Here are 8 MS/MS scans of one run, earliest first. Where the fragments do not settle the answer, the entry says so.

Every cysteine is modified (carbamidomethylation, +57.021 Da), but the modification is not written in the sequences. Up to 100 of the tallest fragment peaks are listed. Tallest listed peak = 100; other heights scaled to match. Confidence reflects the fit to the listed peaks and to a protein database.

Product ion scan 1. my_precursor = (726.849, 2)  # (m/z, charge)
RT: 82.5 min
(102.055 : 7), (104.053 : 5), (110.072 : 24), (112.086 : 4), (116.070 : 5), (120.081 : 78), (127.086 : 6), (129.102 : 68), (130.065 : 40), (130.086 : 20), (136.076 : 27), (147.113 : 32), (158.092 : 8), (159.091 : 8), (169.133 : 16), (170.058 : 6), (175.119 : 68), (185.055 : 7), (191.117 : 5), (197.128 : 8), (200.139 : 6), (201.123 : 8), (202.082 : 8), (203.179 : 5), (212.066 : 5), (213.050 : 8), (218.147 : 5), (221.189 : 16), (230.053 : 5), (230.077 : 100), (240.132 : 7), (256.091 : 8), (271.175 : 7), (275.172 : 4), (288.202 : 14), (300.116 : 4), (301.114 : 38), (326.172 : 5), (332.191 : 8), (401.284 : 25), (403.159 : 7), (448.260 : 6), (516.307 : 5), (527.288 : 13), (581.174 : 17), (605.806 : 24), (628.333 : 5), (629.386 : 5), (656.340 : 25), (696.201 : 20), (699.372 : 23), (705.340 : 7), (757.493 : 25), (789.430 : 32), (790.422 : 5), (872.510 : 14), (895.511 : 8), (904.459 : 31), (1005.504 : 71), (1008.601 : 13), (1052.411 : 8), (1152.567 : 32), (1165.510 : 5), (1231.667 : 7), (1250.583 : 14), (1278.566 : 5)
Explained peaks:
| m/z | ion |
|---|---|
| 230.08 | b2 |
| 120.08 | Imm-F |
| 1005.50 | y8 |
| 175.12 | y1 |
| 301.11 | b3 |
| 1152.57 | y9 |
| 789.43 | y6 |
| 904.46 | y7 |
| 401.28 | y3 |
| 288.20 | y2 |
| 158.09 | y1-NH3 |
| 1052.41 | b9 |
| 213.05 | b2-NH3 |
| 202.08 | a2 |
| 271.18 | y2-NH3 |
| 212.07 | b2-H2O |
| 516.31 | y4 |
| 1278.57 | b11 |
| 629.39 | y5 |
| 112.09 | Imm-R-NH3 |
Interpretation: DNAFTDCLDLLR (confidence 90%)
Calculated monoisotopic mass: 1451.6715 Da; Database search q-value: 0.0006

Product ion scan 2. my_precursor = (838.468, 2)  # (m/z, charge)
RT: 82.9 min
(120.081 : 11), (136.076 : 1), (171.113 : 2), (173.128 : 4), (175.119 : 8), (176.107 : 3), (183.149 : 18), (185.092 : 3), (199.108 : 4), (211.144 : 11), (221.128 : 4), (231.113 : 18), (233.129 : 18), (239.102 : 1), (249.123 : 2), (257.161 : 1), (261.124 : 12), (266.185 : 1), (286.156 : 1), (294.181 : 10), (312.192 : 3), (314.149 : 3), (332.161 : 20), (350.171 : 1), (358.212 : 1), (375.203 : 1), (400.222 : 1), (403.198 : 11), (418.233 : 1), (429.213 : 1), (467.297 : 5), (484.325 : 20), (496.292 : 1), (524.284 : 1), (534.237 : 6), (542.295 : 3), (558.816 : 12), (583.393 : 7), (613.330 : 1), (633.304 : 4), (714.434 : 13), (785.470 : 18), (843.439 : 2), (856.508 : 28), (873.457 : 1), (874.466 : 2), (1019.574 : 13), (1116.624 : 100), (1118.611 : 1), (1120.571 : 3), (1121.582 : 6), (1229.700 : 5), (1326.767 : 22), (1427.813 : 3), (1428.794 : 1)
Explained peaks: -
Interpretation: unknown

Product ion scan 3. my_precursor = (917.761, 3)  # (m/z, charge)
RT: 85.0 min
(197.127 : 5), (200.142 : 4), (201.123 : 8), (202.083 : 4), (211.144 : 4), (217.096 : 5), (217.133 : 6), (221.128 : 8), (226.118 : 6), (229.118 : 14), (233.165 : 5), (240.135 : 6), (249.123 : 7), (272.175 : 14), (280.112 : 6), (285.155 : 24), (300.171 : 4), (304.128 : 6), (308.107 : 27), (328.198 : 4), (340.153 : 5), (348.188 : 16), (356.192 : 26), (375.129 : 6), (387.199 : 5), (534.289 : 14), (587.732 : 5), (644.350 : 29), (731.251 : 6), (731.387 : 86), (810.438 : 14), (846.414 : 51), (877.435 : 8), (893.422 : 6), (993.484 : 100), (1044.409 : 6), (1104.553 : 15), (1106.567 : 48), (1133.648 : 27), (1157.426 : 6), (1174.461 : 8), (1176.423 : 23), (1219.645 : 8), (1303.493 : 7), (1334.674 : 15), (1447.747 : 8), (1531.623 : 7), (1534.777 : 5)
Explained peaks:
| m/z | ion |
|---|---|
| 993.48 | y8 |
| 731.39 | y6 |
| 846.41 | y7 |
| 1106.57 | y9 |
| 644.35 | y5 |
| 356.19 | b4 |
| 285.16 | b3 |
| 1334.67 | y11 |
| 229.12 | int. ID |
| 1174.46 | b11 |
| 1219.65 | y10 |
| 1447.75 | y12 |
| 201.12 | int. ID-CO |
| 1303.49 | b12 |
| 1531.62 | b14 |
| 1157.43 | b11-NH3 |
| 226.12 | int. PQ |
| 328.20 | a4 |
| 202.08 | int. NS |
Interpretation: VANAPDNSCNMEIDILFDSPQMIR via the M+1 peak (confidence 90%)
Calculated monoisotopic mass: 2749.2510 Da; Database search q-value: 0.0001

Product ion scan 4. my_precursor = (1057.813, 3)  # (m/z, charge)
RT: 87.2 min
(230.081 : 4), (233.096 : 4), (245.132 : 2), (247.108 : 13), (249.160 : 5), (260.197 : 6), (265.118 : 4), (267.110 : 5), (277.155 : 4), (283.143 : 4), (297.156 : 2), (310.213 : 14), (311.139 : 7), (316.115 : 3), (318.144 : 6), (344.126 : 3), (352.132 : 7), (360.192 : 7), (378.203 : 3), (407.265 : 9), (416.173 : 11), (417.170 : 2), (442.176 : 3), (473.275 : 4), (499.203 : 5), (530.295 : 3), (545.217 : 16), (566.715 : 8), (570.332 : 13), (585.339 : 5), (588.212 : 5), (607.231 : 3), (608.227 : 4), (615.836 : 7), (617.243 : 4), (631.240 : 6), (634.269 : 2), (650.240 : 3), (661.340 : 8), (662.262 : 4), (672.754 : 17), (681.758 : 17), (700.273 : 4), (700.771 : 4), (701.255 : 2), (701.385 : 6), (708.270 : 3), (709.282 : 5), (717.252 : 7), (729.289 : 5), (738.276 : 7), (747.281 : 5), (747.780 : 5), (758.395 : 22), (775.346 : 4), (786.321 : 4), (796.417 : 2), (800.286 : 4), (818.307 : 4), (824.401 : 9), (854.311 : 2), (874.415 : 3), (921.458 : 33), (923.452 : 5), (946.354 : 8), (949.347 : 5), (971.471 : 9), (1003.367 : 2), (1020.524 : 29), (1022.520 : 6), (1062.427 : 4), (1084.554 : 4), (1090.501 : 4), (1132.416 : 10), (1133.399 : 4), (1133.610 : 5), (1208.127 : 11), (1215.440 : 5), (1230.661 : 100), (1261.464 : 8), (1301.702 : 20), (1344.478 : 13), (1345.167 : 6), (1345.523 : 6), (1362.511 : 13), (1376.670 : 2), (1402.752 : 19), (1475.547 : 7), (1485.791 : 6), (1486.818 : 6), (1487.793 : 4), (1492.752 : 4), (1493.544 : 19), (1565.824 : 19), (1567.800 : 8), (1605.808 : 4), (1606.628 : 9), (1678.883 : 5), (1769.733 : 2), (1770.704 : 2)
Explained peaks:
| m/z | ion |
|---|---|
| 1230.66 | y10 |
| 921.46 | y7 |
| 1020.52 | y8 |
| 758.40 | y6 |
| 1301.70 | y11 |
| 1493.54 | b13 |
| 1565.82 | y13 |
| 1402.75 | y12 |
| 310.21 | int. PIV |
| 570.33 | y4 |
| 247.11 | int. YT-H2O |
| 1362.51 | b12 |
| 1132.42 | b10-H2O |
| 407.27 | y3 |
| 1606.63 | b14 |
| 1261.46 | b11 |
| 661.34 | int. PIVYGM |
| 946.35 | b8-H2O |
| 360.19 | int. IYT-H2O |
| 311.14 | int. YF |
| 352.13 | int. YGM |
| 1475.55 | b13-H2O |
| 615.84 | y10^2 |
| 260.20 | y2 |
| 1133.61 | y9 |
| 499.20 | int. GMYF |
| 1678.88 | y14 |
| 283.14 | int. PQG |
| 265.12 | int. YT |
| 233.10 | int. TM |
| 786.32 | b7-H2O |
| 1133.40 | b10-NH3 |
| 277.16 | y4-NH3^2 |
| 473.28 | int. PIVY |
| 344.13 | int. Q[Ammonia-loss]TM |
| 378.20 | int. IYT |
| 530.30 | int. PIVYG |
| 1003.37 | b9-H2O |
| 245.13 | int. MI |
Interpretation: MFNEPQGCGEQ[Ammonia-loss]TMIYTAPIVYGMYFLK (confidence 50%); or MFN[Ammonia-loss]EPQGCGEQTMIYTAPIVYGMYFLK (confidence 15%); or something else (confidence 35%)
The site of the modification is ambiguous.

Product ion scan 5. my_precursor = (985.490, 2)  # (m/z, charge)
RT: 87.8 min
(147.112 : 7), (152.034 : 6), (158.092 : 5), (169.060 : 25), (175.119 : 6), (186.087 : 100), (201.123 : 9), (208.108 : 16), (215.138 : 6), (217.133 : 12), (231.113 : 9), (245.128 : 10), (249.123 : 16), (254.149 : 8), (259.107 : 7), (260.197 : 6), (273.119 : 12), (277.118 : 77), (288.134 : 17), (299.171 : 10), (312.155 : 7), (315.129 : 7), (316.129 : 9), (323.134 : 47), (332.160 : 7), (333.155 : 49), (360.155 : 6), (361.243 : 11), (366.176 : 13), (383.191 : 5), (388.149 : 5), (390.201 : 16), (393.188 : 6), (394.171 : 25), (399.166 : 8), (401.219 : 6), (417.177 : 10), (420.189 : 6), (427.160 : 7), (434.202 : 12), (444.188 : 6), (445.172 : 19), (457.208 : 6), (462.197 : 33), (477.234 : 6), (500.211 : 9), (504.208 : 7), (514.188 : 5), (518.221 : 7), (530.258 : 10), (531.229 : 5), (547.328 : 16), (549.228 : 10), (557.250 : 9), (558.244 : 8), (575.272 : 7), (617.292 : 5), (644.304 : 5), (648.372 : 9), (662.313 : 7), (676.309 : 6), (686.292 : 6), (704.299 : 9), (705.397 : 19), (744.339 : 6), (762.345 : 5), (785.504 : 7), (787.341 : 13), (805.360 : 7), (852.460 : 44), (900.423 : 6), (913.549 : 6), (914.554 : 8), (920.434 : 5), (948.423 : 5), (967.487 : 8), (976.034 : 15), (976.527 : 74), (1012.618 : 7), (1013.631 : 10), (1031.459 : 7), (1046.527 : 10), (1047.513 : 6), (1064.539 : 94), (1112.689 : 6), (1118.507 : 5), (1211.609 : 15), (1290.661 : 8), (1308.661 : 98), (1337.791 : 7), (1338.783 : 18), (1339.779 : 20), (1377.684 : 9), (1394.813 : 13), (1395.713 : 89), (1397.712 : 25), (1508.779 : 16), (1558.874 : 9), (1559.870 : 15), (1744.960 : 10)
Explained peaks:
| m/z | ion |
|---|---|
| 186.09 | b2 |
| 1308.66 | y11 |
| 1064.54 | y9 |
| 277.12 | int. FE |
| 333.16 | b3 |
| 852.46 | y7 |
| 462.20 | b4 |
| 169.06 | b2-NH3 |
| 705.40 | y6 |
| 445.17 | b4-NH3 |
| 288.13 | int. TW |
| 390.20 | int. FEI |
| 1508.78 | y13 |
| 547.33 | y4 |
| 249.12 | int. FE-CO |
| 1211.61 | y10 |
| 217.13 | int. PF-CO |
| 434.20 | a4 |
| 361.24 | y3 |
| 245.13 | int. PF |
| 417.18 | int. PDFG |
| 1046.53 | y9-H2O |
| 1377.68 | y12-H2O |
| 201.12 | int. IS |
| 704.30 | int. PDFGTW |
| 648.37 | y5 |
| 316.13 | b3-NH3 |
| 967.49 | y8 |
| 1290.66 | y11-H2O |
| 662.31 | b6 |
| 518.22 | int. PDFGT |
| 147.11 | y1 |
| 259.11 | int. FE-H2O |
| 332.16 | int. SPF |
| 260.20 | y2 |
| 444.19 | b4-H2O |
| 215.14 | int. TI |
| 457.21 | int. PFPD |
| 360.16 | int. FPD |
| 401.22 | int. WTI |
| 477.23 | int. FEIS |
| 1047.51 | y9-NH3 |
| 644.30 | b6-H2O |
| 1118.51 | b10 |
| 158.09 | a2 |
Interpretation: GQFEISPFPDFGTWTIK (confidence 75%); or something else (confidence 25%)

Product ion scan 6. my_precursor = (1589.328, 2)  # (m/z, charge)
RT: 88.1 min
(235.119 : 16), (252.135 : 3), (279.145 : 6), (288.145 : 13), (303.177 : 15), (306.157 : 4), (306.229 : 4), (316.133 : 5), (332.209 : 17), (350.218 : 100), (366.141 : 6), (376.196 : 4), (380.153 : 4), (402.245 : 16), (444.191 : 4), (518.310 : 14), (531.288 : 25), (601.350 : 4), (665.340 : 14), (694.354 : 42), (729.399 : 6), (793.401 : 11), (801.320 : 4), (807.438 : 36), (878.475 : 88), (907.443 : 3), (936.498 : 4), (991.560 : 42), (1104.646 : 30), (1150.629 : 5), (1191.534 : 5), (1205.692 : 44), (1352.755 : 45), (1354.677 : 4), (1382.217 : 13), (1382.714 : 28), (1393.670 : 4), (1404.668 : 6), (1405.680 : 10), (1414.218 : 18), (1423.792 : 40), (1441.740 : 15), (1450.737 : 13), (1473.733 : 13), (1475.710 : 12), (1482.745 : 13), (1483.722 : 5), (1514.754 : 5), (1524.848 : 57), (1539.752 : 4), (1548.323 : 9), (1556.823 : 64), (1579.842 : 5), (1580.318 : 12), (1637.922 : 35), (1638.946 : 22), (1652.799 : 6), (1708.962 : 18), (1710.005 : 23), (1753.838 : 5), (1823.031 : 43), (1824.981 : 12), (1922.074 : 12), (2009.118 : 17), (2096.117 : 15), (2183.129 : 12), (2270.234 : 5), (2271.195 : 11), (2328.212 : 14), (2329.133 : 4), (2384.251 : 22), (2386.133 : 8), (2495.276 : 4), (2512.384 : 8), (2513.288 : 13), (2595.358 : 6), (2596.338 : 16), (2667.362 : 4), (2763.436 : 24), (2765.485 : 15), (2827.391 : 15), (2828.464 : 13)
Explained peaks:
| m/z | ion |
|---|---|
| 350.22 | b3 |
| 878.48 | y7 |
| 1556.82 | prec-CH4SO^2 |
| 1524.85 | y13 |
| 1352.76 | y11 |
| 1205.69 | y10 |
| 1823.03 | y16 |
| 694.35 | y5 |
| 991.56 | y8 |
| 1423.79 | y12 |
| 807.44 | y6 |
| 1637.92 | y14 |
| 1104.65 | y9 |
| 1382.71 | y27-CH4SO^2 iso1 |
| 531.29 | y4 |
| 2763.44 | y27-CH4SO |
| 2384.25 | y23 |
| 1708.96 | y15 |
| 1414.22 | y27^2 |
| 332.21 | b3-H2O |
| 2009.12 | y18 |
| 402.25 | y3 |
| 235.12 | int. HP |
| 2827.39 | y27 |
| 303.18 | y2 |
| 2096.12 | y19 |
| 518.31 | b5 |
| 665.34 | b6 |
| 1382.22 | y27-CH4SO^2 |
| 1473.73 | y28-H2O^2 |
| 1482.75 | y28^2 |
| 2183.13 | y20 |
| 1580.32 | prec-NH3^2 |
| 1922.07 | y17 |
| 793.40 | b7 |
| 1405.68 | y27-NH3^2 |
| 1652.80 | b17 |
| 729.40 | b7-CH4SO |
| 2270.23 | y21 |
| 1579.84 | prec-H2O^2 |
| 316.13 | int. PAM[Oxidation] |
| 1753.84 | b18 |
| 444.19 | int. PAM[Oxidation]Q |
| 2495.28 | y24-NH3 |
| 306.16 | int. HPA |
| 907.44 | b9 |
Interpretation: VIHPAM[Oxidation]QGGSSSSVNALTAFTLIALYEVQR via the M+1 peak (confidence 99%)
Calculated monoisotopic mass: 3175.6336 Da; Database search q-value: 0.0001

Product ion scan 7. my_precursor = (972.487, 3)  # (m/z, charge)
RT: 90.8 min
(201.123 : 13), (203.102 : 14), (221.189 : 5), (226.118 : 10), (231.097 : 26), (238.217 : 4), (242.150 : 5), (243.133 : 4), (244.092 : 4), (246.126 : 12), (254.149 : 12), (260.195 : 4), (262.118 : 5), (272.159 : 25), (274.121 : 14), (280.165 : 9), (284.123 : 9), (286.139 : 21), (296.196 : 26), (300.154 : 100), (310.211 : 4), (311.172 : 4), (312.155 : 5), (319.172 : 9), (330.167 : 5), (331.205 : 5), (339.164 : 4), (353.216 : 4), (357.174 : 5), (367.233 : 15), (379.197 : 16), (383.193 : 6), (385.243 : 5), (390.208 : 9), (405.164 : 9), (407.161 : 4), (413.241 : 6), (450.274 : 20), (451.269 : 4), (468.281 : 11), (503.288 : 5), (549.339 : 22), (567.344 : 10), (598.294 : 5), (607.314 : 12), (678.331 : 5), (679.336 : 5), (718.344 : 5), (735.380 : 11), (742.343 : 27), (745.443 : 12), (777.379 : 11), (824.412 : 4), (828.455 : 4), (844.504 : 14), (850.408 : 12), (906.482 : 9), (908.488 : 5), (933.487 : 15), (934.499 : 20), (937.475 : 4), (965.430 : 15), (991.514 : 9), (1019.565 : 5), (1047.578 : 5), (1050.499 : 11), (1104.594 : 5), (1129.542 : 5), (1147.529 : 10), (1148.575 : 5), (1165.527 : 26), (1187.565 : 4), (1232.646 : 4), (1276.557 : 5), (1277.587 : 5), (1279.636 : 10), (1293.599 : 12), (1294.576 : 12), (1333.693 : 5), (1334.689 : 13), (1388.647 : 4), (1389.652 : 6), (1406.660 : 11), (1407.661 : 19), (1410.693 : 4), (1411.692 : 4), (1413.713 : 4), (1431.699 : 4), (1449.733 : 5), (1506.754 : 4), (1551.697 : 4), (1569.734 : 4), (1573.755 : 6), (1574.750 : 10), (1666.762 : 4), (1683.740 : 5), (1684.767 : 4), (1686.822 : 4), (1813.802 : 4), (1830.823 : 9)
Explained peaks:
| m/z | ion |
|---|---|
| 286.14 | b3 |
| 1574.75 | y13 iso1 |
| 1279.64 | y11 |
| 906.48 | y8 |
| 1573.76 | y13 |
| 1019.57 | y9 |
| 1686.82 | y14 |
| 1411.69 | y12 iso1 |
| 1410.69 | y12 |
Interpretation: DGLLQDAIDANTLYMMEIHFGSLAFK via the M+2 peak (confidence 80%); or something else (confidence 20%)

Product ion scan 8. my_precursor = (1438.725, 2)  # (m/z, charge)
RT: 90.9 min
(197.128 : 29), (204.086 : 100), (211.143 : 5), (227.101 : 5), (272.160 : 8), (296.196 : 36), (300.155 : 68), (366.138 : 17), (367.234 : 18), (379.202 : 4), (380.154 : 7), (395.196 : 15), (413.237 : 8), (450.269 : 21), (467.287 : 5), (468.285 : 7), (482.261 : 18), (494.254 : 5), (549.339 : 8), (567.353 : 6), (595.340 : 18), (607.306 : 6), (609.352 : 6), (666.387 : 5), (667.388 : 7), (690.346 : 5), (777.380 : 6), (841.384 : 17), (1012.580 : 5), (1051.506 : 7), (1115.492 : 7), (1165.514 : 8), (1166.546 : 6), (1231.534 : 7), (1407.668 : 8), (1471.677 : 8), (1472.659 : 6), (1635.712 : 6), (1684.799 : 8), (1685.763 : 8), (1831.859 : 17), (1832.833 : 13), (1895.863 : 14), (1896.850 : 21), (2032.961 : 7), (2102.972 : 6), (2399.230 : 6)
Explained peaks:
| m/z | ion |
|---|---|
| 300.16 | b3 |
| 841.38 | y7 |
| 395.20 | y3 |
| 1165.51 | y10-CH4SO |
| 272.16 | a3 |
| 413.24 | b4 |
| 609.35 | b6 |
| 777.38 | y7-CH4SO |
| 690.35 | y6-CH4SO |
Interpretation: GEILPVVATVFNYLQDCISMEVTM[Oxidation]K via the M+3 peak (confidence 40%); or GEILPVVATVFNYLQDCISM[Oxidation]EVTMK via the M+3 peak (confidence 20%); or something else (confidence 40%)
The site of the modification is ambiguous.

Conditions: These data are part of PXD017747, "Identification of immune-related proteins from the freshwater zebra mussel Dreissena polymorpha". Species of origin: Dreissena polymorpha. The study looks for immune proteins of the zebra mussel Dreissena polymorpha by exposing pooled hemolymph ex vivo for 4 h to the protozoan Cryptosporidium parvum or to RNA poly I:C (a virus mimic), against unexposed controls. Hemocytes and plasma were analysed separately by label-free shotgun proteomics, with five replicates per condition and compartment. Digestion was done with trypsin. Acquisition was done on Q Exactive HF.